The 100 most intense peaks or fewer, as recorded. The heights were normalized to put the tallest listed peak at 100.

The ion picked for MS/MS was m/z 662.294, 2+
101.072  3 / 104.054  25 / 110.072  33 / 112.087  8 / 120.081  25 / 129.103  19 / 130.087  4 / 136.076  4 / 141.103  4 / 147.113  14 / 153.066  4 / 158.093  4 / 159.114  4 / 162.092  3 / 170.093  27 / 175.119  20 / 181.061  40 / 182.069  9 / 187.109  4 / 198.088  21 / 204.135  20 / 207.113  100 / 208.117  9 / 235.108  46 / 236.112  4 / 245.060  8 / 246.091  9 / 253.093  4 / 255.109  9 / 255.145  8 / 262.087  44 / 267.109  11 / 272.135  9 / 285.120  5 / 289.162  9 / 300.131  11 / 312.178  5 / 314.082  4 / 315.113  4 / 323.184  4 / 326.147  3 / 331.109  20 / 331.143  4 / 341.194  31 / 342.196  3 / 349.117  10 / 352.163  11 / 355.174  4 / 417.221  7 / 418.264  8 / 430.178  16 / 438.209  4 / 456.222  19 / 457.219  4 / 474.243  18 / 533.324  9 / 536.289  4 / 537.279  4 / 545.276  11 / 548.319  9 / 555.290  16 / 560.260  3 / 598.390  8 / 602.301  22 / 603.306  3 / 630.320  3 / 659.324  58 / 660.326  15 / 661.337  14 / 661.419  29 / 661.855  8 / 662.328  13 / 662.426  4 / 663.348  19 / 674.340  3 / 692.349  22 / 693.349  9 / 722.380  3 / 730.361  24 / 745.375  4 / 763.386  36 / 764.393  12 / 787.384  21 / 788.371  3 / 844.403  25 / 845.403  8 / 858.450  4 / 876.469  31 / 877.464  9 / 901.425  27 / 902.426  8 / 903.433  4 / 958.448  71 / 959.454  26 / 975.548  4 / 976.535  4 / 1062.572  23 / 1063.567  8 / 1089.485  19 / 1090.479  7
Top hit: SFMGGGGAGGAGGAGGR
Estimated probability: 99%
Mods: none
Bond coverage: 13 of 16
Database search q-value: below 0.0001
Measured neutral mass: 1322.573 Da
Stretches of unproven order: S1-F2, G13-A14
Explained peaks: y1 175.119, y3 289.162, y5 417.221, y6 474.243, y7 545.276, y8 602.301, y9 659.324, y10 730.361, y11 787.384, y12 844.403, y13 901.425, y14 958.448, y15 1089.485, b2 235.108, y1-17 158.093, y3-17 272.135, y6-17 457.219, a2 207.113, int MGG 246.091, immonium M 104.054, immonium R-17 112.087, immonium F 120.081, a2 isotope 208.117, b2 isotope 236.112, y8 isotope 603.306, y9 isotope 660.326, y12 isotope 845.403, y13 isotope 902.426, y13 2nd isotope 903.433, y14 isotope 959.454, y15 isotope 1090.479

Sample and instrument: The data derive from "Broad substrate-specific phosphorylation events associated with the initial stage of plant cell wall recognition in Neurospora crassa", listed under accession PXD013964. In terms of species, the sample is from Neurospora crassa. The sample: strain: FGSC 2489; genotype: wild type; medium: Vogel's salts, pre-grown on 2% sucrose; treatment: D-xylose; dose: 2 mM; time: 2 minute. Protease used: trypsin. Acquisition was done on Q Exactive.